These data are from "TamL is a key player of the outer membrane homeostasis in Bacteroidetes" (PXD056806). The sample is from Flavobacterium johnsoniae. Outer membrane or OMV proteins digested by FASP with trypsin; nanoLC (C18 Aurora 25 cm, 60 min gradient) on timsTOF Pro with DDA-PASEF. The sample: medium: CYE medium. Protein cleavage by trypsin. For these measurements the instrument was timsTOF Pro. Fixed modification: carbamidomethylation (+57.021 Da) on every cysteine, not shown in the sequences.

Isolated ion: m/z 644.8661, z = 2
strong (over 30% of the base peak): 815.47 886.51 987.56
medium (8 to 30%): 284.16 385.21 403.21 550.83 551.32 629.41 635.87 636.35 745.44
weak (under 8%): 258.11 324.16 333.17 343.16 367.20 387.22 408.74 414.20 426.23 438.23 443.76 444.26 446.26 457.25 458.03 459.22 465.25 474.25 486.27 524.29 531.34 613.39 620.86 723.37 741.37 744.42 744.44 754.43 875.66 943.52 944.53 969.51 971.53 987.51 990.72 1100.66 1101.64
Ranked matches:
  STITAADVNKLR (almost certain)
Molecular formula: C54H97N17O19; Theoretical neutral mass: 1287.7147 Da; Precursor error: +2.3 ppm; Bonds covered: 6 of 11; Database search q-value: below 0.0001; Protein's organism: Flavobacterium johnsoniae; Neutral mass: 1287.718 Da; Residues whose order the peaks leave open: S1-T2, V8-R12
Assigned peaks:
y9 987.56
y8 886.51
y7 815.47
y5 629.41
b3-H2O 284.16
b4-H2O 385.21
parent-NH3 2+ 636.35
parent-H2O 2+ 635.87
y10 2+ isotope 551.32
y10 2+ 550.83
b4 403.21
y6 744.44
y8 2+ 443.76
y10 1100.66
b8-H2O 741.37
b5 474.25
int TITA 387.22
a5 446.26